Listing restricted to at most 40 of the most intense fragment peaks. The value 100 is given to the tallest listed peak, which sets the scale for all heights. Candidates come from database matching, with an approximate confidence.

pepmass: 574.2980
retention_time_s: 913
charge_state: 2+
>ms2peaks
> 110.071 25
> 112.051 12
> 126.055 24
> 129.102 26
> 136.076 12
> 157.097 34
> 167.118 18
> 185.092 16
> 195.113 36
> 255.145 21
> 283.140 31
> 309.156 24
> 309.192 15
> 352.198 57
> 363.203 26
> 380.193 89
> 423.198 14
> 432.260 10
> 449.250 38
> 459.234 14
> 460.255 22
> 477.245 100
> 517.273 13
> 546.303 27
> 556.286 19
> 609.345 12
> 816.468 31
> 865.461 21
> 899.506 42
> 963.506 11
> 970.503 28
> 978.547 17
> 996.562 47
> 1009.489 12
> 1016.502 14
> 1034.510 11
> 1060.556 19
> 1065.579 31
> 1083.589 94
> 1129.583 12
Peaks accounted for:
y8 816.47
y9 +M[+15.9949] 963.51
y10 +P 1060.56
b2 +SP 185.09
b10 1016.50
y9-CH4SO 899.51
y10-CH4SO 996.56
b6-CH4SO 609.35
a2 157.10
Peptide matches:
1) SPM[+15.9949]GRKQGGTL (confidence 0.90)
Mods: oxidation on M3 | Monoisotopic mass: 1146.5815 Da | Mass error: -0.1 ppm | Matched intensity: 20% | Backbone bonds with an ion: 4 of 10 | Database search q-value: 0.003 | From protein: Inhibitor of nuclear factor kappa-B kinase subunit beta (IKBKB, O14920) | Position in protein: 550-560 | Protein's organism: Homo sapiens

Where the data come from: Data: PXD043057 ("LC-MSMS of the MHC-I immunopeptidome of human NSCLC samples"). Species: Homo sapiens. The sample: material: lung tumor tissue; clinical group: non-small cell lung carcinoma; extract: MHC class I immunoprecipitation (W6/32), eluted peptides. The analysis was done without digesting the sample with a protease. Spectra from orbitrap.